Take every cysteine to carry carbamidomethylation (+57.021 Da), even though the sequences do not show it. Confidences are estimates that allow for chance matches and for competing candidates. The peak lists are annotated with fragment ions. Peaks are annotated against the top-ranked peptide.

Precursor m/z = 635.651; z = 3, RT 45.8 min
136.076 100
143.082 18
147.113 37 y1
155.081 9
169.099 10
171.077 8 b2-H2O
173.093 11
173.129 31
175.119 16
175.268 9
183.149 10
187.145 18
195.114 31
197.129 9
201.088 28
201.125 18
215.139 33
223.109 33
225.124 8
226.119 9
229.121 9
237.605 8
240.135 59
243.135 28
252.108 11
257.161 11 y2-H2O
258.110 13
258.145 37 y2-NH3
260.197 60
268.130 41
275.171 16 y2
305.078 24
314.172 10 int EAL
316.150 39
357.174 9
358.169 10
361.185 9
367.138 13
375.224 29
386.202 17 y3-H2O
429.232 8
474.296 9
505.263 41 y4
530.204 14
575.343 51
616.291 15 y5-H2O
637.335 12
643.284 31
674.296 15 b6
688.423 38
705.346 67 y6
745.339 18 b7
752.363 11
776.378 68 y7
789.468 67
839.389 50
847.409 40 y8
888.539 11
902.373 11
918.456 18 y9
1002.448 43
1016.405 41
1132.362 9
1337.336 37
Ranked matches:
1) STQEVEALEAAAAETEQK (0.90)
2) GGHDYLSDGNVTLTVDLK selected as M+1 (0.05)
Mods: none | Calculated mass: 1903.9011 Da

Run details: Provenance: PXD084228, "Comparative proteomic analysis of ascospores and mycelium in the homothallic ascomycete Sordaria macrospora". This sample is of Sordaria macrospora origin. Sample details: genotype: wild type; medium: SWG medium. enzyme=trypsin. Spectra from Q Exactive HF, fragmentation method HCD.